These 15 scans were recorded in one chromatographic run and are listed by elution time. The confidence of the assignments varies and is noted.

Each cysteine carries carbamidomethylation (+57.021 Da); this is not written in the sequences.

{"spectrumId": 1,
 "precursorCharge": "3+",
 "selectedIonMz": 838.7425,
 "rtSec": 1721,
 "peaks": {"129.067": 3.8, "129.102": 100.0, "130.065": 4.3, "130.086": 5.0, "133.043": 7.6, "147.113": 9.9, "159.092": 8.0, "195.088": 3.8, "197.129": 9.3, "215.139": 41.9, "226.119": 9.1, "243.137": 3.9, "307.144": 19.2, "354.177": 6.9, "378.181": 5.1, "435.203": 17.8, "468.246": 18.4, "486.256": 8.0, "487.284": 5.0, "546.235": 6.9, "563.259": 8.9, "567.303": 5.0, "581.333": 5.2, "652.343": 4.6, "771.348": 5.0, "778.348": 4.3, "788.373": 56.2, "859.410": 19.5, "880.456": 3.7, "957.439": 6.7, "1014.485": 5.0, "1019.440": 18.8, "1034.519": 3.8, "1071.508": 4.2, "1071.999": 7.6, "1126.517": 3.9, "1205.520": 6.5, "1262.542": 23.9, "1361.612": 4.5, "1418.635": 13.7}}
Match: EIKDISGLTHGVGWCAPQQGACK via the M+2 peak 95%
Explained peaks:
ion	m/z
y1	147.113
y2	307.144
y3	378.181
y4	435.203
y5	563.259
y7	788.373
y8	859.410
y9	1019.440
y10	1205.520
y11	1262.542
y12	1361.612
y13	1418.635
y14^2	778.348
y18^2	957.439
b2	243.137
b4	486.256
y1-H2O	129.102
y1-NH3	130.086
y5-NH3	546.235
y7-NH3	771.348
b4-H2O	468.246
b5-H2O	581.333
b11-H2O^2	567.303
a2	215.139
int(GA)	129.067
int(HG)	195.088
int(PQ)	226.119
int(PQQ)	354.177
imm(C(cam))	133.043
imm(W)	159.092

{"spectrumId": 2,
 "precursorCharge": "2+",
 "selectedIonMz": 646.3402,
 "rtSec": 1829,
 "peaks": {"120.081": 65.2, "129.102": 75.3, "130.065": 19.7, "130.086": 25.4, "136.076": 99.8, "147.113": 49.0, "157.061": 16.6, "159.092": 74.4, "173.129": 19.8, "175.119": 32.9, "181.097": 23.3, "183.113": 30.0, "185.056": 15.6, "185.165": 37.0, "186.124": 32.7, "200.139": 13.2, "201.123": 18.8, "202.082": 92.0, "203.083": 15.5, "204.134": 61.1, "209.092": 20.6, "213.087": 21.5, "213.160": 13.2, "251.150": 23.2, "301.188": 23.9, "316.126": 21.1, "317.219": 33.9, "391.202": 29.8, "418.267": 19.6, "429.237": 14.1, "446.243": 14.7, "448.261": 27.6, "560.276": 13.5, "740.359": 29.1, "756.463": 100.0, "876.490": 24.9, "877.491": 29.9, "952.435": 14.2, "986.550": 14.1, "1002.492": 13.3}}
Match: SNNVTDVIMIGK via the M+1 peak 99%
Explained peaks:
ion	m/z
y1	147.113
y2	204.134
y3	317.219
y4	448.261
y8	876.490
b2	202.082
b3	316.126
y1-H2O	129.102
y1-NH3	130.086
y2-H2O	186.124
b2-NH3	185.056
int(TDVI)	429.237
b2 isotope	203.083
y8 isotope	877.491

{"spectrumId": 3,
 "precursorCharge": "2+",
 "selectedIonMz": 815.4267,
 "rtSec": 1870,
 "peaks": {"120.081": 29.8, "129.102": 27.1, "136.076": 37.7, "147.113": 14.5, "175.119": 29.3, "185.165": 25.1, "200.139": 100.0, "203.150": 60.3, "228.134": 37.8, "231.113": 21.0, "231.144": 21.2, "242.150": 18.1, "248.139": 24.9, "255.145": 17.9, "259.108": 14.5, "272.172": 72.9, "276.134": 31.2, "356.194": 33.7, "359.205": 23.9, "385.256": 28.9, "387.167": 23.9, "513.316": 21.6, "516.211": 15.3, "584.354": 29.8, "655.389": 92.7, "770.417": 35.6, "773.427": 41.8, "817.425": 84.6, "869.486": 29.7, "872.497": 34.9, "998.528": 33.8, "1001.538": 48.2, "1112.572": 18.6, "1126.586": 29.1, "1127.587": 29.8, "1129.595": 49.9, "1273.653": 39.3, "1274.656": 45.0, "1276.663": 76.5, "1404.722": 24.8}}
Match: NIQFQEVDAAQLPR via the M+1 peak 99%
Explained peaks:
ion	m/z
y1	175.119
y2	272.172
y3	385.256
y4	513.316
y5	584.354
y6	655.389
y7	770.417
y8	869.486
y9	998.528
y10	1126.586
y11	1273.653
b2	228.134
b3	356.194
y2-NH3	255.145
a2	200.139
int(IQ)	242.150
int(QF-CO)	248.139
int(QF)	276.134
imm(F)	120.081
y10 isotope	1127.587
y11 isotope	1274.656

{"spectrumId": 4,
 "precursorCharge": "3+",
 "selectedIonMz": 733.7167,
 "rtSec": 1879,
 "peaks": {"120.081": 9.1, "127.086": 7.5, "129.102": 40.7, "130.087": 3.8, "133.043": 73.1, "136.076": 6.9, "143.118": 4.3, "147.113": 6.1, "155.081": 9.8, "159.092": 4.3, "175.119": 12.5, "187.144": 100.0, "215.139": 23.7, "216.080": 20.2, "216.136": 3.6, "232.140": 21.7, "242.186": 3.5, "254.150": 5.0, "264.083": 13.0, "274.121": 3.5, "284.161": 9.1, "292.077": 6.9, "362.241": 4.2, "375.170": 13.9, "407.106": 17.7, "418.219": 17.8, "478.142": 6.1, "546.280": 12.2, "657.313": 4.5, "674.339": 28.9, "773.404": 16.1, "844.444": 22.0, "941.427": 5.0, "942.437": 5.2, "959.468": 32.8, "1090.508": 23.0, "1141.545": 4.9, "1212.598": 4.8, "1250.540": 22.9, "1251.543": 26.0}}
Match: LKELEAMEEDGTFEVLSKK via the M+3 peak 45%
Explained peaks:
ion	m/z
y1	147.113
y3	362.241
b2	242.186
y1-H2O	129.102
y1-NH3	130.087
imm(F)	120.081

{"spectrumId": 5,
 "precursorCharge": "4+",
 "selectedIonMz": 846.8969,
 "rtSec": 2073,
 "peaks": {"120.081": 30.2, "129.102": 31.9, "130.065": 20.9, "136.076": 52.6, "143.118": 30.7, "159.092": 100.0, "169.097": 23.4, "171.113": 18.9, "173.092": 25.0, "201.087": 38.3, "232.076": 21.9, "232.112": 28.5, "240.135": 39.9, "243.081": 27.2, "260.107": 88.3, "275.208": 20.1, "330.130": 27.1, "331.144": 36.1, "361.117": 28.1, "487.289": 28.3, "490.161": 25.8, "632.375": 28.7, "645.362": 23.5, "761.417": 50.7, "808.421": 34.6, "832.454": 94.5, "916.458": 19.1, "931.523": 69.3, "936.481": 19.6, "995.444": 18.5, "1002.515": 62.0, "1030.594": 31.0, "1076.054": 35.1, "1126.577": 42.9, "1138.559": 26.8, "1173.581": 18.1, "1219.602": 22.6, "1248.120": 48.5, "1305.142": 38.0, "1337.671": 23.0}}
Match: VCAEEWNGGETFGCSVREEGVVVAEESIRK via the M+1 peak 90%
Explained peaks:
ion	m/z
y5	632.375
y6	761.417
y7	832.454
y8	931.523
y9	1030.594
y18^2	1002.515
y19^2	1076.054
y20^2	1126.577
y22^2	1219.602
y23^2	1248.120
y24^2	1305.142
b2	260.107
b3	331.144
y1-H2O	129.102
a2	232.112
int(VA-CO)	143.118
int(VA)	171.113
int(AE-CO)	173.092
int(AE)	201.087
int(CA)	232.076
int(AEE)	330.130
int(CAE)	361.117
int(CAEE)	490.161
imm(F)	120.081
imm(W)	159.092

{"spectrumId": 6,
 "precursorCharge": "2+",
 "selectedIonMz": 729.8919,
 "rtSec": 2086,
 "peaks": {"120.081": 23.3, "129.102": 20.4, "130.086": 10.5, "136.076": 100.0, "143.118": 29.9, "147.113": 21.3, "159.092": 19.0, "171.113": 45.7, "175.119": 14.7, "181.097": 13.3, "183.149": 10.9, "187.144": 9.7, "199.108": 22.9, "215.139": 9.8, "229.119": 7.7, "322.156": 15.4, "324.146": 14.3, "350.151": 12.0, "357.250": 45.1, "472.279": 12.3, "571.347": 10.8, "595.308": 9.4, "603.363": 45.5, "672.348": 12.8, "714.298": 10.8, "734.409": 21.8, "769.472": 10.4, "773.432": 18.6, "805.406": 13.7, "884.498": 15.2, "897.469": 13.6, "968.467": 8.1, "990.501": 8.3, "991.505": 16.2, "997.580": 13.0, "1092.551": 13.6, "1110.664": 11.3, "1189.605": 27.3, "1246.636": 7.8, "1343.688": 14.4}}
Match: GLVPTGSQDPFALR via the M+1 peak 75%
Explained peaks:
ion	m/z
y1	175.119
y5	603.363
y9	990.501
b2	171.113
a2	143.118
imm(F)	120.081
y9 isotope	991.505

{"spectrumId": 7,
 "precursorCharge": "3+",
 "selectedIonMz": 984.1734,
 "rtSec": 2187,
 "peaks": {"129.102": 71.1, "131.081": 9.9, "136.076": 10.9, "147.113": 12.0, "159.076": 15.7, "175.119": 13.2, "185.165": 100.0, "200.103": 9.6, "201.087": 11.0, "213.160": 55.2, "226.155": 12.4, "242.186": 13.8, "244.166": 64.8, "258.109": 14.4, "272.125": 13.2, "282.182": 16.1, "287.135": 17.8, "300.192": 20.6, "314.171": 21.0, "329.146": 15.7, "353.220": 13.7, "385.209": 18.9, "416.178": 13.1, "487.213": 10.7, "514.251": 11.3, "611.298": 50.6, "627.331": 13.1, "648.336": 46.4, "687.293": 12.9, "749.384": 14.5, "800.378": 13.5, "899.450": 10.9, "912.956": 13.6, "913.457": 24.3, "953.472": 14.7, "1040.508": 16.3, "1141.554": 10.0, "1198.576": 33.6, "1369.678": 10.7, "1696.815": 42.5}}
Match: IVSAQEAAELIKPGMNVGTSGFTPSGYPK via the M+1 peak 99%
Explained peaks:
ion	m/z
y1	147.113
y2	244.166
y6	648.336
y7	749.384
y9	953.472
y10	1040.508
y11	1141.554
y12	1198.576
y16^2	800.378
y17	1696.815
y18^2	912.956
b2	213.160
b3	300.192
b9	899.450
y1-H2O	129.102
y2-H2O	226.155
b3-H2O	282.182
b4-H2O	353.220
b6-NH3	611.298
a2	185.165
int(SA-CO)	131.081
int(SA)	159.076
int(AQ)	200.103
int(EA)	201.087
int(IK)	242.186
int(QE)	258.109
int(EAA)	272.125
int(SAQ)	287.135
int(AEL)	314.171
int(AQE)	329.146
int(AAEL)	385.209
int(SAQE)	416.178
imm(Y)	136.076
y18^2 isotope	913.457

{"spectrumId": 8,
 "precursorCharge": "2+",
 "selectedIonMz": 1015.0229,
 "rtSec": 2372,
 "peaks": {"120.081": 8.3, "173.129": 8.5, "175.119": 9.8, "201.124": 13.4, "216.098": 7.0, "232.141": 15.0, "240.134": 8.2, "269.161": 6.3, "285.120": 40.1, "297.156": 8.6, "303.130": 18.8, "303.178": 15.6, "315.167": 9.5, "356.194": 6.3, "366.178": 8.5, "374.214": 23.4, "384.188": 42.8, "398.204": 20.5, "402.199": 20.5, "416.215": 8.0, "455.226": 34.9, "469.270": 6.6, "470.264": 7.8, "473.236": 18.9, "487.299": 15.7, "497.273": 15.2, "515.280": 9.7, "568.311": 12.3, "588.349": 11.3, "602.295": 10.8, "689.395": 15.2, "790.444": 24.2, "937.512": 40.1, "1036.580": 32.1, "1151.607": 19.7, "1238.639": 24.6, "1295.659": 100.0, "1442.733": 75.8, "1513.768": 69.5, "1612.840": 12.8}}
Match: EKGSNLAFM[Oxidation]FRLPFAAGR via the M+1 peak 85%
Explained peaks:
ion	m/z
y1	175.119
y2	232.141
y3	303.178
y4	374.214
b3	315.167
b4	402.199
b2-H2O	240.134
b3-H2O	297.156
b4-H2O	384.188
imm(F)	120.081

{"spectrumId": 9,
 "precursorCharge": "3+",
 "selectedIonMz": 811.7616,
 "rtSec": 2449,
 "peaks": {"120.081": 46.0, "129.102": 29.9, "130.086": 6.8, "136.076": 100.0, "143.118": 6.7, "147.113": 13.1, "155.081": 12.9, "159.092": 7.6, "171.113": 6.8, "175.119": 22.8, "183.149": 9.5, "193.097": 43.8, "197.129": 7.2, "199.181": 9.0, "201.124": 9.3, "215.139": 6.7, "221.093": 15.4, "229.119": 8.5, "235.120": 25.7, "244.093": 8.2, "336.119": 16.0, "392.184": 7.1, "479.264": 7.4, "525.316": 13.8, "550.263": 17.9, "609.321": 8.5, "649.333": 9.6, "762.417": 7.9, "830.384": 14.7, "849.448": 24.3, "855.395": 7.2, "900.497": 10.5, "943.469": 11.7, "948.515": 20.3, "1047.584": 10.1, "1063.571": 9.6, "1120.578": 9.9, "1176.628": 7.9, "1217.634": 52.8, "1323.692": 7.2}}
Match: HPTGEKPFLTFEVVSLVPYDR via the M+2 peak 99%
Explained peaks:
ion	m/z
y1	175.119
y4	550.263
y5	649.333
y6	762.417
y7	849.448
y8	948.515
y9	1047.584
y10	1176.628
y11	1323.692
b2	235.120
b20-NH3^2	1120.578
int(VP)	197.129
int(SL)	201.124
int(LT)	215.139
int(EV)	229.119
imm(F)	120.081
imm(Y)	136.076

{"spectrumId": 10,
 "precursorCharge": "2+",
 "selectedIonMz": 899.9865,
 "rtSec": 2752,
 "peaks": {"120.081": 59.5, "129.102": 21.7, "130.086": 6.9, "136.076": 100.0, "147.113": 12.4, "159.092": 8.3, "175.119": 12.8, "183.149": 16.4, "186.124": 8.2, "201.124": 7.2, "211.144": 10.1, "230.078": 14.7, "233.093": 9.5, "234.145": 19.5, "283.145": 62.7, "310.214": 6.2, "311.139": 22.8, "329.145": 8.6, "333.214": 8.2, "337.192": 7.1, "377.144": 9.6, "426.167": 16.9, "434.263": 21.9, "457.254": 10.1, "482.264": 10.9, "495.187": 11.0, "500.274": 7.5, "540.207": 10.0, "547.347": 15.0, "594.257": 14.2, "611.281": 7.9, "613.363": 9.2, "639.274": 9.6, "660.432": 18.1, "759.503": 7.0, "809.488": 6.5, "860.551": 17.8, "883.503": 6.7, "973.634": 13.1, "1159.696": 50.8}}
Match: YFDNVGEITVLLTVSK via the M+1 peak 99%
Explained peaks:
ion	m/z
y1	147.113
y2	234.145
y3	333.214
y4	434.263
y5	547.347
y6	660.432
y7	759.503
y8	860.551
y9	973.634
y11	1159.696
b2	311.139
b3	426.167
b4	540.207
b5	639.274
y1-H2O	129.102
y1-NH3	130.086
a2	283.145
a5	611.281
int(TV)	201.124
int(DN)	230.078
int(DNV)	329.145
int(FDN)	377.144
imm(F)	120.081
imm(Y)	136.076

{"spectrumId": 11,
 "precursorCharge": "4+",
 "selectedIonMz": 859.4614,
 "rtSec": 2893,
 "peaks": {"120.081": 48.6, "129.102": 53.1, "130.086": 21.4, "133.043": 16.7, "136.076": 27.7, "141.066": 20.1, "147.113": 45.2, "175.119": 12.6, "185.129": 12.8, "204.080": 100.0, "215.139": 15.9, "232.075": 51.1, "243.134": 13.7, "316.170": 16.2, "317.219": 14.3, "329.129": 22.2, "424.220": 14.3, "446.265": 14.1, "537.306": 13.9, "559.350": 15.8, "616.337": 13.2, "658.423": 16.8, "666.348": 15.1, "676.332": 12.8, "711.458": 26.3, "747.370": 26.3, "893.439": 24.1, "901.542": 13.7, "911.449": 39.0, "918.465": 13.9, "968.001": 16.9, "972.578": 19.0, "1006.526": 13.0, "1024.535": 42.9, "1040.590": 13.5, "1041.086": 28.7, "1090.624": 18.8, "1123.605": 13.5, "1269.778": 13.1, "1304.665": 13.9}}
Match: CAPPTQIETGSIVGGFAHNQVLALADKVIEAVK via the M+1 peak 85%
Explained peaks:
ion	m/z
y1	147.113
y3	317.219
y4	446.265
y5	559.350
y6	658.423
y8	901.542
y9	972.578
y12	1269.778
y20^2	1040.590
b2	232.075
b3	329.129
y1-H2O	129.102
y1-NH3	130.086
a1	133.043
a2	204.080
int(LA)	185.129
int(IE-CO)	215.139
int(IE)	243.134
int(PPTQ)	424.220
int(PPTQI)	537.306
int(PPTQIE)	666.348
imm(F)	120.081
y20^2 isotope	1041.086

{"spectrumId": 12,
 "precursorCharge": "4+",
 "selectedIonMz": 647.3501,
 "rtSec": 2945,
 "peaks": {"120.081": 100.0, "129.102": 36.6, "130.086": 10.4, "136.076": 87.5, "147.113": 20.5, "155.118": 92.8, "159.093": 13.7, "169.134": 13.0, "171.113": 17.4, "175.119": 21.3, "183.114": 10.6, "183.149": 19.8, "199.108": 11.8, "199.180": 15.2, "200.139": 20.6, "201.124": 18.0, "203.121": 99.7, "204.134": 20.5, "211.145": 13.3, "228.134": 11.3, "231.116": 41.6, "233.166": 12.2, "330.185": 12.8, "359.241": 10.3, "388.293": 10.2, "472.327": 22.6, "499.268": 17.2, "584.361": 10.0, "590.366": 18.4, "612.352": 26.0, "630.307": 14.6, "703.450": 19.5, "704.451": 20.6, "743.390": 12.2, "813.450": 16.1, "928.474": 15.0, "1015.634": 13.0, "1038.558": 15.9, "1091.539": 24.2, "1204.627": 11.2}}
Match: VMVVYHIPLSEIIYDYFDKLK via the M+1 peak 90%
Explained peaks:
ion	m/z
y1	147.113
y3	388.293
y6	813.450
y7	928.474
y8	1091.539
y9	1204.627
b2	231.116
b3	330.185
y1-H2O	129.102
y1-NH3	130.086
a2	203.121
int(LS-H2O)	183.114
int(IP-CO)	183.149
int(LS)	201.124
int(IP)	211.145
int(VVYH)	499.268
imm(F)	120.081
imm(Y)	136.076

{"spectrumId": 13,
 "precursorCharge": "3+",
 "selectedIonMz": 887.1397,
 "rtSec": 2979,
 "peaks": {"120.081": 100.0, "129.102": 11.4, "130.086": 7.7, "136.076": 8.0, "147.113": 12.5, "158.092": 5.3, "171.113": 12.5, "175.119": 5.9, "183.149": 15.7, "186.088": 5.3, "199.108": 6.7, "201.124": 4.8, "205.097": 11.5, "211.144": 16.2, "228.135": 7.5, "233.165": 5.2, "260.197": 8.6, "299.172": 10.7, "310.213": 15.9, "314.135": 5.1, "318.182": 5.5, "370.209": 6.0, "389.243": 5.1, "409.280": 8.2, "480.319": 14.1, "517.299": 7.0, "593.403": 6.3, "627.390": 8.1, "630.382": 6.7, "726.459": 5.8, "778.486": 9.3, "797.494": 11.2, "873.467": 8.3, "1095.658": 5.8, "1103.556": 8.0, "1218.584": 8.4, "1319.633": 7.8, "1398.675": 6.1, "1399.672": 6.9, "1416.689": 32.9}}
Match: FGLPIVVAINAFPTDTENELQELK via the M+1 peak 99%
Explained peaks:
ion	m/z
y1	147.113
y2	260.197
y3	389.243
y4	517.299
y5	630.382
y7	873.467
y9	1103.556
y10	1218.584
y11	1319.633
y12	1416.689
b2	205.097
b3	318.182
b6	627.390
b7	726.459
b8	797.494
b11	1095.658
y1-H2O	129.102
y1-NH3	130.086
y12-H2O	1398.675
y12-NH3	1399.672
int(NA-CO)	158.092
int(GL)	171.113
int(LP-CO)	183.149
int(NA)	186.088
int(PT)	199.108
int(LP)	211.144
int(IN)	228.135
int(AIN)	299.172
int(PIV)	310.213
int(PTD)	314.135
int(AINA)	370.209
int(PIVV)	409.280
int(PIVVA)	480.319
int(PIVVAI)	593.403
imm(F)	120.081

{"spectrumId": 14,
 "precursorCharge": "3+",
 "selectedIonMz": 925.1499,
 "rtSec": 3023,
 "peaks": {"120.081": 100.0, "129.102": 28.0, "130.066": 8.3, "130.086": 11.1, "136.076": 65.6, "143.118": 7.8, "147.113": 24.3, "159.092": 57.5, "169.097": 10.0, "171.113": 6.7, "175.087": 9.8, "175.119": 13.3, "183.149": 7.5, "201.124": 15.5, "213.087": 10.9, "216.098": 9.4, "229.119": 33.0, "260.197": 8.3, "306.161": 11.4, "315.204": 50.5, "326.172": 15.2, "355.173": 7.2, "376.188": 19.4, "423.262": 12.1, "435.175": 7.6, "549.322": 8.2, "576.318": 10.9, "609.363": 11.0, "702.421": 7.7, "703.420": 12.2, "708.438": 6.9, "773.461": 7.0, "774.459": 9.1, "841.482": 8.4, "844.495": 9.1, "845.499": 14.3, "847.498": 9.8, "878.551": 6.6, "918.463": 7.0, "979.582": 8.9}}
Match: IDFWPDIIHLNDWQTGLVSVYLK via the M+1 peak 80%; IDFWPDIIHLN[Deamidated]DWQTGLVSVYLK 5%
Explained peaks (best match):
ion	m/z
y1	147.113
y2	260.197
y3	423.262
y5	609.363
y6	708.438
y8	878.551
y9	979.582
b2	229.119
b3	376.188
y1-H2O	129.102
y1-NH3	130.086
a2	201.124
int(GL-CO)	143.118
int(GL)	171.113
int(PD)	213.087
int(PDI)	326.172
int(PDIIH)	576.318
imm(F)	120.081
imm(Y)	136.076
imm(W)	159.092

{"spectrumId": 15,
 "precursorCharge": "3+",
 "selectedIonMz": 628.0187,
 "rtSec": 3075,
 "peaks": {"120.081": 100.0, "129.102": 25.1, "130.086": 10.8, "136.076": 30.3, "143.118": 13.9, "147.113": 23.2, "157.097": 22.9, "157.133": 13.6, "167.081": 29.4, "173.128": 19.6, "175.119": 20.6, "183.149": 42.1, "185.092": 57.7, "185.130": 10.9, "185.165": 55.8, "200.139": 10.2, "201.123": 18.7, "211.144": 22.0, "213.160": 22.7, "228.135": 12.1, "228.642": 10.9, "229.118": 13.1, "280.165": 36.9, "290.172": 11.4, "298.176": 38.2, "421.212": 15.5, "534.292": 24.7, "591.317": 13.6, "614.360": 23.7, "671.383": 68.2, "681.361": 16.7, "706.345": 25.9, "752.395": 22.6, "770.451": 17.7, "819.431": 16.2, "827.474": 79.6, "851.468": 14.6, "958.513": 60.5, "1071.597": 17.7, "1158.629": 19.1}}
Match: LVPPPLEFAVLDAVME[Methyl]K 40%
Explained peaks:
ion	m/z
y1	147.113
y2	290.172
y3	421.212
y5	591.317
y6	706.345
y7	819.431
b2	213.160
y1-H2O	129.102
y1-NH3	130.086
y12-NH3^2	681.361
a2	185.165
int(PPPLE)	534.292
imm(F)	120.081

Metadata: Proteins were cut into peptides with trypsin. The spectra come from Q Exactive HF, and fragmentation was by HCD.